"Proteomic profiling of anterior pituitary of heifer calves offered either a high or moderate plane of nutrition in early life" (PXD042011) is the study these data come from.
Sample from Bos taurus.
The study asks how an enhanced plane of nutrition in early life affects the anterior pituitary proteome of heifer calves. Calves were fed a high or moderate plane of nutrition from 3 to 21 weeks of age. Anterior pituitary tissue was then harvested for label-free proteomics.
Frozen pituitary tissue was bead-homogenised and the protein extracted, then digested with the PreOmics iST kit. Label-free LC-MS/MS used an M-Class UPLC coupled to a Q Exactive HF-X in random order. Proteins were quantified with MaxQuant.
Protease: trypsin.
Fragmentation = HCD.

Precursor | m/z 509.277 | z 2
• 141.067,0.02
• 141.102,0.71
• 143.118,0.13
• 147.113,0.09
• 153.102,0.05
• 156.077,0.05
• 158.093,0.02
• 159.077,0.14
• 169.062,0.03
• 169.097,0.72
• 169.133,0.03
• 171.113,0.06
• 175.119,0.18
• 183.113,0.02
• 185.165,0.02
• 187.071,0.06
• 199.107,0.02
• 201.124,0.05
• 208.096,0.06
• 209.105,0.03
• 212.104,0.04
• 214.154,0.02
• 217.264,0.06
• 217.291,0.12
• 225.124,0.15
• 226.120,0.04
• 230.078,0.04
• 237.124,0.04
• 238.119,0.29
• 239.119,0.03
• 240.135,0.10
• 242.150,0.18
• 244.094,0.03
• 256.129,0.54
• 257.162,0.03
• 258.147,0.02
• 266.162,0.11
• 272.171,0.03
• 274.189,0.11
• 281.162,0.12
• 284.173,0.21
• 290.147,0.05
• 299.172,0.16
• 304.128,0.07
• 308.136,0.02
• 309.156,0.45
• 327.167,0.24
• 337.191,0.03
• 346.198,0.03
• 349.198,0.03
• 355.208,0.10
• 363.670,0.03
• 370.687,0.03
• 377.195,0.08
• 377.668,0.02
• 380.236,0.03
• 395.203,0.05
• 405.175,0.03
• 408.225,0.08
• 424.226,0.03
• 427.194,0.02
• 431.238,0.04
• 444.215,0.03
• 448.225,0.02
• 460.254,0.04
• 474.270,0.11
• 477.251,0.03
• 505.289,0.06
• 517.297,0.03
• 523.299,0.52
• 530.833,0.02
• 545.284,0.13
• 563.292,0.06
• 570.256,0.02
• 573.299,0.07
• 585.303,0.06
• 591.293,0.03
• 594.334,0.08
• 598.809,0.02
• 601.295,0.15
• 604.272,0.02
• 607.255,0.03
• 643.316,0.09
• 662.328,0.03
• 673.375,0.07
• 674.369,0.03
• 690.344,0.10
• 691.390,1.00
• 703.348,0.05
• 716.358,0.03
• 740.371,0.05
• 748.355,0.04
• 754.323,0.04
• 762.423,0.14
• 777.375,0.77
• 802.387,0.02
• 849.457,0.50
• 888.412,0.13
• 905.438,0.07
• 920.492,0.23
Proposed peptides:
1) PASAPAPAAHK: 0.99
Molecular formula: C45H72N14O13 | Cleavages seen: 9 of 10 | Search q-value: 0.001 | Protein: H1.10 linker histone (H1-10, F1MMU4) | Location: 270-280 | Organism: Bos taurus | Neutral mass: 1016.539 Da | Peptide ends: one end was not made by the enzyme
Assigned peaks:
| m/z | ion |
|---|---|
| 691.390 | y7 |
| 169.097 | b2 |
| 141.102 | a2 |
| 256.129 | b3 |
| 523.299 | y5 |
| 849.457 | y9 |
| 309.156 | b4-H2O |
| 238.119 | b3-H2O |
| 327.167 | b4 |
| 920.492 | y10 |
| 284.173 | y2 |
| 299.172 | a4 |
| 762.423 | y8 |
| 159.077 | int. AS |
| 545.284 | int. PAPAAH |
| 266.162 | y2-H2O |
| 240.135 | int. APA |
| 355.208 | y3 |
| 147.113 | y1 |
| 408.225 | int. PAPAA |
| 594.334 | y6 |
| 377.195 | int. PAAH |
| 346.198 | y7^2 |
| 674.369 | y7-NH3 |
| 209.105 | int. AH |
| 477.251 | b6-H2O |
| 141.067 | int. AS-H2O |